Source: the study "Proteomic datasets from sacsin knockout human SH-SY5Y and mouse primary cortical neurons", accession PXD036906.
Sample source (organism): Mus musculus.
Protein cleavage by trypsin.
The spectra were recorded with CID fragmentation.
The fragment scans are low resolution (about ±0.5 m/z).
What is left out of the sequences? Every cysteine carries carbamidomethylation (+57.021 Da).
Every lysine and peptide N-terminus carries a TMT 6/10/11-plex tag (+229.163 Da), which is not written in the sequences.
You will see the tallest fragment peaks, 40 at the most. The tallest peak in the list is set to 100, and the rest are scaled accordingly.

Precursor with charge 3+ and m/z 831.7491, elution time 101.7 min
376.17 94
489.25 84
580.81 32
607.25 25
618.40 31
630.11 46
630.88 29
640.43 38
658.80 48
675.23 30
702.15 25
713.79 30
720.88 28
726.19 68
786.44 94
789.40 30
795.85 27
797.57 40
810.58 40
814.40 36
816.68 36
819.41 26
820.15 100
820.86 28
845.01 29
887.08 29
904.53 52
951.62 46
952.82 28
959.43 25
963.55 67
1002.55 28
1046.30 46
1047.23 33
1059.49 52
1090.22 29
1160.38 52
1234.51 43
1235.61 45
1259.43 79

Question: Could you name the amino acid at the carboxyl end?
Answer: Lysine (K).

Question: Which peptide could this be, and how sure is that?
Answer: {"DYFDYINVGSWDNGELK": "99%"}

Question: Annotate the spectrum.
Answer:
* 376.17 = y(1)
* 489.25 = y(2)
* 618.40 = y(3)
* 630.11 = b(8)^2
* 658.80 = b(9)^2
* 675.23 = y(4)
* 702.15 = b(10)^2
* 786.44 = b(11)-H2O^2
* 789.40 = y(5)
* 795.85 = b(11)^2
* 904.53 = y(6)
* 1046.30 = b(6)
* 1047.23 = b(6) isotope
* 1059.49 = b(16)^2
* 1090.22 = y(7)
* 1160.38 = b(7)
* 1234.51 = y(9)
* 1259.43 = b(8)

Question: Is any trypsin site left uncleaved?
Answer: No missed cleavages.

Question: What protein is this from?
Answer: Metabotropic glutamate receptor 5 (Grm5, Q3UVX5), residues 476 to 492.